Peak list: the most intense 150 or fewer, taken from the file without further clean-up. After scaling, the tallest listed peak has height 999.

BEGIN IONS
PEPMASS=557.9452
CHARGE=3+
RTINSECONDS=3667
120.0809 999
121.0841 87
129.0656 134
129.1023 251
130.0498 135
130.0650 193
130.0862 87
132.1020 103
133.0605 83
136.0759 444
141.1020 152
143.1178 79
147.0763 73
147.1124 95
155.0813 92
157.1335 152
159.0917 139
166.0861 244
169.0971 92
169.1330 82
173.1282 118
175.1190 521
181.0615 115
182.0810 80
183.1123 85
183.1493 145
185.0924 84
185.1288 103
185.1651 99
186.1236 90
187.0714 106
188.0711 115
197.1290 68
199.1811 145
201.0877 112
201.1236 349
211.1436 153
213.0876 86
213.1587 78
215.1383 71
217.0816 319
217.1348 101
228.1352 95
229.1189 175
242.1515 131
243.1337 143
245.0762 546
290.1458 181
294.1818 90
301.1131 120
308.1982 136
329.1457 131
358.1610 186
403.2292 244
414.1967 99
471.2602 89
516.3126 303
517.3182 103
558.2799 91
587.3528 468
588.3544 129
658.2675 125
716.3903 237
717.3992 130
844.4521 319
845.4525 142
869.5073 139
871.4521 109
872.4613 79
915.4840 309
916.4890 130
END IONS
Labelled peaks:
m/z 175.1190: y1
m/z 290.1458: y2
m/z 403.2292: y3
m/z 516.3126: y4
m/z 587.3528: y5
m/z 294.1818: y5^2
m/z 716.3903: y6
m/z 844.4521: y8
m/z 915.4840: y9
m/z 245.0762: b2
m/z 358.1610: b3
m/z 658.2675: b6
m/z 217.0816: a2
m/z 228.1352: VAG internal
m/z 301.1131: AND internal
m/z 329.1457: NDV internal
m/z 414.1967: LAND internal
m/z 517.3182: y4 13C
m/z 588.3544: y5 13C
m/z 717.3992: y6 13C
m/z 845.4525: y8 13C
m/z 916.4890: y9 13C
Putative IDs: {"DELANDVAGAEALLDR": 0.99}
Formula: C69H114N20O28; Precursor mass error: +1.6 ppm; Share of listed intensity explained: 41%; Backbone bonds with an ion: 11 of 15; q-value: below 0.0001; Protein: Spectrin alpha chain, non-erythrocytic 1 (Sptan1, P16546); Location: 387-402; Taxon: Mus musculus; Neutral mass: 1670.814 Da; Cleavage: one end was not made by the enzyme; Residues the ladder does not order: D1-E2, A4-D6, G9-A10

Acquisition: Organism: Mus musculus. Conditions of this sample: material: kidney mitochondrial membranes; genotype: Ndufs4 knockout (-/-); health: Leigh syndrome model; time: age 4-5 weeks. The digest was prepared with trypsin. Spectra from Q Exactive HF, fragmentation method HCD.